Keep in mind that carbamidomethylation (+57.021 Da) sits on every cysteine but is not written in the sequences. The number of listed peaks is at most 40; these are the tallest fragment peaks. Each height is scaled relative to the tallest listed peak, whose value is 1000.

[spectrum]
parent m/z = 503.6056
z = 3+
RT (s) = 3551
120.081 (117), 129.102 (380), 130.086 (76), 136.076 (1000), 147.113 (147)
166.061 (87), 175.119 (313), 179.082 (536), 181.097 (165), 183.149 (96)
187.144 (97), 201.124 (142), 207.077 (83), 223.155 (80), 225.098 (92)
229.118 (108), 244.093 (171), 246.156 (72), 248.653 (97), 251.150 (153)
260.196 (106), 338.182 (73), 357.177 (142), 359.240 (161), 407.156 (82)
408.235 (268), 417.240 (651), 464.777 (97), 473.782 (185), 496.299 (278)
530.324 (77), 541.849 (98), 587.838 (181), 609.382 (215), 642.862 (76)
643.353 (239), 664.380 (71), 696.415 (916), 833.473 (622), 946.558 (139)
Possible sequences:
- (+43.01)-YQDIIHSIHLAR 99%
Modifications: carbamylation on the N-terminus; Calculated monoisotopic mass: 1507.7896 Da; Backbone bonds with an ion: 11 of 11; Protein: Tyrosine-protein kinase BAZ1B (BAZ1B, Q9UIG0); Taxon: Homo sapiens; Observed mass: 1507.795 Da
Marked peaks:
y1: 175.12
y2: 246.16
y3: 359.24
y4: 496.30
y4 2+: 248.65
y5: 609.38
y6: 696.42
y7: 833.47
y7 2+: 417.24
y8: 946.56
y8 2+: 473.78
y9 2+: 530.32
y10 2+: 587.84
b1: 207.08
y7-H2O 2+: 408.24
y8-H2O 2+: 464.78
y11-H2O 2+: 642.86
y11-NH3 2+: 643.35
a1: 179.08
internal SI: 201.12
internal IH-CO: 223.16
internal HS: 225.10
internal DI: 229.12
internal QD: 244.09
internal IH: 251.15
internal IHS: 338.18
internal QDI: 357.18
imm. Y: 136.08

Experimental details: The specimen is from Homo sapiens. Conditions of this sample: clinical group: histologically normal; time: adult; material: natural killer cells; extract: basic reversed-phase peptide fractionation; method: basic reversed-phase fractionation, LTQ Orbitrap Elite; fraction: 24. The protein sample was treated with trypsin for digestion. Which fragmentation method? HCD.